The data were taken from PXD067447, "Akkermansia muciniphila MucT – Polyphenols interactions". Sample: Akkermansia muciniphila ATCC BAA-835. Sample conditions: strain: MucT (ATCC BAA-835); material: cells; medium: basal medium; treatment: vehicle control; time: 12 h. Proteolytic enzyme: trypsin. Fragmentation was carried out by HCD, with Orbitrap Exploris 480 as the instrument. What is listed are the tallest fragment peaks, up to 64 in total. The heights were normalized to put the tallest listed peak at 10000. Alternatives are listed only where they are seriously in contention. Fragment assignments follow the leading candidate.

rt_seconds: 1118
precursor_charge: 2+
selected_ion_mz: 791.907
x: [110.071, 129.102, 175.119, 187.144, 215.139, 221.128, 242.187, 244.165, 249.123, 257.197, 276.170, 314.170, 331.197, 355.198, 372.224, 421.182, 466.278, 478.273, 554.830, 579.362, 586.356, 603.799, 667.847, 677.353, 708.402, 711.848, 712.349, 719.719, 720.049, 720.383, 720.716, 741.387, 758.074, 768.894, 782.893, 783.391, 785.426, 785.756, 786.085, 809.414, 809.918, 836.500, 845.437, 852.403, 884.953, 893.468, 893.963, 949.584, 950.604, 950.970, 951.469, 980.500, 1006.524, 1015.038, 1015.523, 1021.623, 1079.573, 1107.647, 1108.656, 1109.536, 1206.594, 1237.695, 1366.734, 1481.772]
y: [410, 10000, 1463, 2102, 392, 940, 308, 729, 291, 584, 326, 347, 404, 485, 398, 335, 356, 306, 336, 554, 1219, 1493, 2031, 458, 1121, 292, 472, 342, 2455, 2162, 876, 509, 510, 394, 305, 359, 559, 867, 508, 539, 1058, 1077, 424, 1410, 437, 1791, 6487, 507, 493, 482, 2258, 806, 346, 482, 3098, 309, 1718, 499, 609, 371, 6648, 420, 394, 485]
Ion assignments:
y1 +R 175.119
y7 852.403
y8 +K 980.500
y9 +E 1109.536
y10 +P 1206.594
y10++ 603.799
y11++ +K 667.847
y12++ +F 741.387
b2 +TF 249.123
a2 221.128
prec-H2O++ 782.893
prec-NH3++ 783.391
int(KPE) 355.198
Match: TFKPEKGGLFC(pam)ER (confidence 70%); alternatively something unlisted (confidence 30%)